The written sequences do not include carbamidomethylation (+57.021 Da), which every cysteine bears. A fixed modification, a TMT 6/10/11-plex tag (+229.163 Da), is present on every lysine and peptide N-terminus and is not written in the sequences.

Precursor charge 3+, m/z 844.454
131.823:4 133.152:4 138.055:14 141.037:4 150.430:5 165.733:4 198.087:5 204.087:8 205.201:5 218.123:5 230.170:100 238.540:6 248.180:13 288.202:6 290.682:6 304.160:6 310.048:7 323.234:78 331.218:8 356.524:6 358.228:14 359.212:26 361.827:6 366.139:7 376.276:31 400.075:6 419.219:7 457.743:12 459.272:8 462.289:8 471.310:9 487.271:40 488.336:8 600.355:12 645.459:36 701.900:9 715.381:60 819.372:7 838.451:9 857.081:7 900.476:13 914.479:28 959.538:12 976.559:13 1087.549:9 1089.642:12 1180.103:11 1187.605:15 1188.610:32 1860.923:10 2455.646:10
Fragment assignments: 230.170 is intact tag, 323.234 is y3++, 331.218 is a1, 359.212 is b1, 376.276 is y1, 459.272 is a2, 487.271 is b2, 600.355 is b3, 645.459 is y3, 701.900 is y10++, 715.381 is b4, 838.451 is precursor-H2O+++, 900.476 is y15-NH3++, 914.479 is b6, 959.538 is y6-NH3, 976.559 is y6, 1089.642 is y7
Best match: EQLDQAGSANQALSEDIRK
Posterior probability: 99%
Mods: only the fixed ones
Chemical formula: C100[13C]8H181N29[15N]2O38
Monoisotopic mass: 2530.3393 Da
Intensity explained: 63%
From protein: Rootletin (CROCC, Q5TZA2)
Organism: Homo sapiens

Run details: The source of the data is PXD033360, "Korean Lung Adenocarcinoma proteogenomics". The sample was prepared from Homo sapiens. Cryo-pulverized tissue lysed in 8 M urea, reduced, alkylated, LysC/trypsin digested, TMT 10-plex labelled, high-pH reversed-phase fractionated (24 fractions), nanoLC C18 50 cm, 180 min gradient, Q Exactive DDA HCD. The sample: material: lung tissue; clinical group: never-smoker lung adenocarcinoma without EGFR or ALK alteration; extract: tryptic peptides, high-pH reversed-phase fraction, global proteome; fraction: 19. Proteolysis was carried out with trypsin. Tandem mass spectra were obtained on Q Exactive by means of HCD fragmentation.